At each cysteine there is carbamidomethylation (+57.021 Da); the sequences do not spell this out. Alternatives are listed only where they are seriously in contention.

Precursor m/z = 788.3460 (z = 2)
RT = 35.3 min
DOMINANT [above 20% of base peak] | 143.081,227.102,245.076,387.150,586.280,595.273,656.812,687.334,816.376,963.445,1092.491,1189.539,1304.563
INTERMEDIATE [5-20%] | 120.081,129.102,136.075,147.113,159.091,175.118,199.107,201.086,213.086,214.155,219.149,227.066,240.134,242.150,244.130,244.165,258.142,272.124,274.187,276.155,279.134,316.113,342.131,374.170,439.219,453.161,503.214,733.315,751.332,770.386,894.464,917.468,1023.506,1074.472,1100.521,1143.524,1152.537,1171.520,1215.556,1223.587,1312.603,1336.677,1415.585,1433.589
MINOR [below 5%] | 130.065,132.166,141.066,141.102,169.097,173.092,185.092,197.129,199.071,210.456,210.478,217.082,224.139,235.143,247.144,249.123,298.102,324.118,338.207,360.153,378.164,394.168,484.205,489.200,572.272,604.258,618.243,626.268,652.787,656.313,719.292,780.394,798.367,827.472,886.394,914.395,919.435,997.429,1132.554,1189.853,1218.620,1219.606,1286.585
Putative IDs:
- AAEDPEFETFYT[Formyl]K (0.90)
Modified residues: formylation on T12; Theoretical neutral mass: 1574.6777 Da; Mass error: -0.1 ppm; Explained intensity: 69%; Backbone bonds with an ion: 10 of 12; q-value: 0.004; Protein's organism: Arabidopsis thaliana; Observed mass: 1574.677 Da
Annotated peaks: F immonium (120.081) | y1-H2O (129.102) | Y immonium (136.075) | b2 (143.081) | y1 (147.113) | int(AE-CO) (173.092) | int(DP-CO) (185.092) | int(PE-CO) (199.107) | int(AE) (201.086) | int(DP) (213.086) | int(ED-CO) (217.082) | int(ED-H2O) (227.066) | int(PE) (227.102) | a3 (244.130) | int(ED) (245.076) | int(TF) (249.123) | y2-H2O (258.142) | b3 (272.124) | y2 (276.155) | int(AED-H2O) (298.102) | int(AED) (316.113) | int(EDP-H2O) (324.118) | int(EDP) (342.131) | int(FET-H2O) (360.153) | int(PEF) (374.170) | int(FET) (378.164) | b4 (387.150) | y3 (439.219) | b5 (484.205) | int(DPEF) (489.200) | int(PEFE) (503.214) | y9++ (595.273) | int(PEFET) (604.258) | y10++ (652.787) | y5 (687.334) | int(PEFETF) (751.332) | y6-H2O (798.367) | y6 (816.376) | y7 (963.445) | y8-H2O (1074.472) | y8 (1092.491) | y9-H2O (1171.520) | y9 (1189.539) | y10 (1304.563)

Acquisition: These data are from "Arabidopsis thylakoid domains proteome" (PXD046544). This one is from Arabidopsis thaliana. Sample conditions: strain: Col-0; genotype: wild type; material: thylakoid grana fraction. Digestion: trypsin. Instrument used: Q Exactive. Fragmentation used: HCD.